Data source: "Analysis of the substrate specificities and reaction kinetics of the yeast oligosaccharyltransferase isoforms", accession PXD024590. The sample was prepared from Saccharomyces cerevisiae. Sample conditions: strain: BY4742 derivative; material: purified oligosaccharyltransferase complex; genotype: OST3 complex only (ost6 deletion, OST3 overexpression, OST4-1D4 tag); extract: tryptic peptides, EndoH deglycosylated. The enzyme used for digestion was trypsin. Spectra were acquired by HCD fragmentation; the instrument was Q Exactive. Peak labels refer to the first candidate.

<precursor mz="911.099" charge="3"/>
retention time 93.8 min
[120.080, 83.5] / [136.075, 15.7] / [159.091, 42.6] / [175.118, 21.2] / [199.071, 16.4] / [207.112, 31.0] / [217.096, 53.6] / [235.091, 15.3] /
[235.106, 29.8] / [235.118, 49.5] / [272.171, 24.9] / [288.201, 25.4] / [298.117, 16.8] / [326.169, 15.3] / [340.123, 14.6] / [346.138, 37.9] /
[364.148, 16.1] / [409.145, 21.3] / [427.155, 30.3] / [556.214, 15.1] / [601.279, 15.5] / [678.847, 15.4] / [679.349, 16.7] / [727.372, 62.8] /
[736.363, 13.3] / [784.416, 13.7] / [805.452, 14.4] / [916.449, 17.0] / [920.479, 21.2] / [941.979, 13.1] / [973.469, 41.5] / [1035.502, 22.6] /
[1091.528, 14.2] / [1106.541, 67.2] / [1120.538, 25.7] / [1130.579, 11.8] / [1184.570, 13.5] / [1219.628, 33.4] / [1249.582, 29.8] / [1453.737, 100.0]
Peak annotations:
120.080  F immonium
159.091  W immonium
175.118  y(1)
207.112  a(2)
217.096  b(2)-H2O
235.106  b(2)
235.118  internal PH
288.201  y(2)
346.138  b(3)-H2O
364.148  b(3)
678.847  y(11) 2+
679.349  y(11) 2+ iso1
727.372  y(12) 2+
805.452  y(6)
920.479  y(7)
1035.502  y(8)
1091.528  y(18) 2+
1106.541  y(9)
1184.570  y(19) 2+
1219.628  y(10)
1453.737  y(12)
Sequence: FSEWNGEEWLPHIADDIQFELR (0.99)
Formula: C126H175N31O38
Calculated monoisotopic mass: 2730.2714 Da
Explained intensity: 68%
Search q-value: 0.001
Protein: Dolichyl-diphosphooligosaccharide--protein glycosyltransferase subunit WBP1 (WBP1, P33767)
Location: 296-317
Organism: Saccharomyces cerevisiae
Precursor neutral mass: 2730.275 Da
Order not fixed by the main ion series: F1-S2, N5-L10, I17-E20